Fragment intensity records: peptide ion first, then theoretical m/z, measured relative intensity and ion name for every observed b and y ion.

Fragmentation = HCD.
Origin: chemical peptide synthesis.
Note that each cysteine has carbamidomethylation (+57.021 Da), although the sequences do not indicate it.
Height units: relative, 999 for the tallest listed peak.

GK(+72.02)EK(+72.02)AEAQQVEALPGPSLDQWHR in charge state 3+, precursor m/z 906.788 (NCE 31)
175.119 -- 231 (y1)
258.145 -- 167 (b2)
312.178 -- 58 (y2)
387.187 -- 159 (b3)
427.717 -- 32 (y6++)
429.714 -- 7 (b7++)
493.743 -- 16 (b8++)
519.759 -- 111 (y8++)
548.270 -- 262 (y9++)
557.772 -- 53 (b9++)
587.304 -- 95 (b4)
596.797 -- 697 (y10++)
607.307 -- 63 (b10++)
626.316 -- 158 (y4)
653.339 -- 88 (y11++)
658.341 -- 56 (b5)
787.383 -- 127 (b6)
854.427 -- 40 (y6)
858.420 -- 94 (b7)
866.942 -- 27 (y15++)
889.452 -- 54 (b16++)
941.459 -- 22 (y7)
986.479 -- 48 (b8)
1031.011 -- 27 (y18++)
1038.512 -- 21 (y8)
1095.533 -- 91 (y9)
1114.537 -- 68 (b9)
1192.586 -- 999 (y10)
1272.622 -- 12 (b22++)
1305.670 -- 17 (y11)
1342.649 -- 29 (b11)
1376.707 -- 10 (y12)
1413.686 -- 26 (b12)
1505.750 -- 27 (y13)
1526.770 -- 8 (b13)
1623.822 -- 18 (b14)
1732.877 -- 15 (y15)

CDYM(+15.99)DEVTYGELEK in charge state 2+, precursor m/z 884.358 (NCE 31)
147.113 -- 895 (y1)
276.155 -- 280 (y2)
389.239 -- 183 (y3)
420.211 -- 70 (y7++)
518.282 -- 159 (y4)
575.304 -- 327 (y5)
738.367 -- 183 (y6)
746.829 -- 82 (y12++)
839.415 -- 999 (y7)
938.483 -- 448 (y8)
1067.526 -- 246 (y9)
1250.434 -- 12 (b10)
1492.651 -- 46 (y12)

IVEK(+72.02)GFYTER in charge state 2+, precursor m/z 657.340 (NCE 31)
175.119 -- 667 (y1)
213.160 -- 583 (b2)
304.162 -- 120 (y2)
342.202 -- 128 (b3)
405.209 -- 214 (y3)
486.743 -- 164 (y7++)
542.318 -- 7 (b4)
568.273 -- 361 (y4)
599.340 -- 6 (b5)
600.798 -- 5 (y9++)
715.341 -- 145 (y5)
772.362 -- 924 (y6)
972.479 -- 516 (y7)
1010.519 -- 6 (b8)
1101.521 -- 999 (y8)
1139.562 -- 13 (b9)
1200.589 -- 138 (y9)

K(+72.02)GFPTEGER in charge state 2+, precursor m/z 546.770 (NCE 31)
175.119 -- 999 (y1)
258.145 -- 206 (b2)
304.162 -- 45 (y2)
344.667 -- 18 (y6++)
361.183 -- 62 (y3)
405.213 -- 169 (b3)
418.201 -- 20 (y7++)
446.712 -- 6 (y8++)
490.226 -- 18 (y4)
591.273 -- 56 (y5)
688.326 -- 323 (y6)
835.394 -- 95 (y7)
892.416 -- 127 (y8)

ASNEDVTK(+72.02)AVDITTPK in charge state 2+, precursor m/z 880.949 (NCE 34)
147.113 -- 172 (y1)
159.076 -- 59 (b2)
244.166 -- 999 (y2)
273.119 -- 127 (b3)
345.213 -- 389 (y3)
402.162 -- 192 (b4)
446.261 -- 247 (y4)
517.189 -- 222 (b5)
559.345 -- 309 (y5)
616.257 -- 139 (b6)
674.372 -- 303 (y6)
773.440 -- 310 (y7)
844.477 -- 688 (y8)
1044.594 -- 538 (y9)
1145.641 -- 919 (y10)
1244.710 -- 205 (y11)
1359.737 -- 320 (y12)
1488.779 -- 123 (y13)

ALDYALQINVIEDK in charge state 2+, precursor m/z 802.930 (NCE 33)
147.113 -- 173 (y1)
185.128 -- 516 (b2)
262.140 -- 265 (y2)
300.155 -- 999 (b3)
391.182 -- 303 (y3)
463.219 -- 249 (b4)
504.266 -- 426 (y4)
534.256 -- 280 (b5)
603.335 -- 164 (y5)
647.340 -- 80 (b6)
717.378 -- 564 (y6)
775.398 -- 55 (b7)
830.462 -- 606 (y7)
888.483 -- 27 (b8)
958.520 -- 568 (y8)
1071.604 -- 785 (y9)
1142.642 -- 590 (y10)
1305.705 -- 155 (y11)
1420.732 -- 232 (y12)

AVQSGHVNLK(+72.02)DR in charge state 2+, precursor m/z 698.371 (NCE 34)
171.113 -- 270 (b2)
175.119 -- 355 (y1)
290.146 -- 103 (y2)
299.171 -- 183 (b3)
386.203 -- 36 (b4)
477.262 -- 230 (y7++)
490.262 -- 255 (y3)
505.773 -- 158 (y8++)
549.289 -- 193 (y9++)
580.284 -- 211 (b6)
603.346 -- 187 (y4)
613.318 -- 180 (y10++)
662.852 -- 176 (y11++)
679.352 -- 125 (b7)
717.389 -- 768 (y5)
793.395 -- 60 (b8)
816.457 -- 650 (y6)
953.516 -- 386 (y7)
1010.538 -- 501 (y8)
1097.570 -- 999 (y9)
1106.595 -- 34 (b10)
1221.622 -- 44 (b11)
1225.628 -- 418 (y10)

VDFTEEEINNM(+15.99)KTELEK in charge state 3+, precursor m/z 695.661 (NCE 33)
147.113 -- 713 (y1)
215.103 -- 999 (b2)
276.155 -- 369 (y2)
362.171 -- 152 (b3)
389.239 -- 341 (y3)
518.282 -- 114 (y4)
561.777 -- 196 (y9++)
618.319 -- 228 (y10++)
619.330 -- 520 (y5)
682.840 -- 92 (y11++)
747.361 -- 341 (y12++)
747.425 -- 175 (y6)
811.883 -- 407 (y13++)
862.406 -- 385 (y14++)
894.460 -- 144 (y7)
935.941 -- 234 (y15++)
993.454 -- 164 (y16++)
1008.503 -- 167 (y8)
1077.474 -- 114 (b9)
1122.546 -- 690 (y9)
1235.630 -- 279 (y10)
1364.673 -- 149 (y11)
1493.715 -- 83 (y12)

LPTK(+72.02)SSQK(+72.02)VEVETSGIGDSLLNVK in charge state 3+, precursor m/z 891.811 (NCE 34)
147.113 -- 957 (y1)
360.224 -- 386 (y3)
507.777 -- 943 (b8++)
557.311 -- 400 (b9++)
621.832 -- 446 (b10++)
673.424 -- 264 (y6)
845.473 -- 999 (y8)
958.557 -- 334 (y9)
1014.547 -- 746 (b8)
1015.578 -- 979 (y10)
1102.610 -- 449 (y11)
1113.615 -- 377 (b9)
1242.658 -- 523 (b10)